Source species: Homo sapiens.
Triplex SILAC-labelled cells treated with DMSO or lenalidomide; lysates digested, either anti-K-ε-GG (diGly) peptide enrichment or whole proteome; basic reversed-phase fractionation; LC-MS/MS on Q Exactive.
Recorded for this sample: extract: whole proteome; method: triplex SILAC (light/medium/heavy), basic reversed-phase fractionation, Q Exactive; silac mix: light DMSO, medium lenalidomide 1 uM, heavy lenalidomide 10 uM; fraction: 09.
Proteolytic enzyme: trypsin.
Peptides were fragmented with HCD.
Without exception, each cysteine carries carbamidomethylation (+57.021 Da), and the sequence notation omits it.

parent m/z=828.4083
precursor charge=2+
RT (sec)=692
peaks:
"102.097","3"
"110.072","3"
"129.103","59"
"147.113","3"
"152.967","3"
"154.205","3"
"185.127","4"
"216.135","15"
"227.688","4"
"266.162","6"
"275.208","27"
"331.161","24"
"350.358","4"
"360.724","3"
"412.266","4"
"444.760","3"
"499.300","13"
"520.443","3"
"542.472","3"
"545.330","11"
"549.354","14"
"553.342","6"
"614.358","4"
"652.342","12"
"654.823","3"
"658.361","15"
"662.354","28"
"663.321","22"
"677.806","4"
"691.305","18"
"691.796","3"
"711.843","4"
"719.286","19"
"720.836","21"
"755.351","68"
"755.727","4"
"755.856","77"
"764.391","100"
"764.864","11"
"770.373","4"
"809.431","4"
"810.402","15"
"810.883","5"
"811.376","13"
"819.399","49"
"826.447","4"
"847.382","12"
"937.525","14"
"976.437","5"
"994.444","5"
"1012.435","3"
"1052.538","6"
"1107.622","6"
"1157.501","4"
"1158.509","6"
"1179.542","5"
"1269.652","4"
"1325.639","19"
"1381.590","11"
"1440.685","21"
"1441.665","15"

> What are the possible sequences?
SKDGSEDKFYSHKK - secure, 99%

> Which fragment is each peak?
147.113: y1 | 275.208: y2 | 412.266: y3 | 499.300: y4 | 662.354: y5 | 809.431: y6 | 937.525: y7 | 1052.538: y8 | 1325.639: y11 | 663.321: y11^2+ | 1440.685: y12 | 720.836: y12^2+ | 216.135: b2 | 331.161: b3 | 719.286: b7 | 847.382: b8 | 994.444: b9 | 1157.501: b10 | 1381.590: b12 | 691.305: b12^2+ | 755.351: b13^2+ | 129.103: y1-18 | 654.823: y11-17^2+ | 711.843: y12-18^2+ | 976.437: b9-18 | 819.399: prec-18^2+ | 266.162: internal HK | 110.072: immonium H | 755.856: b13^2+ isotope | 1158.509: b10 isotope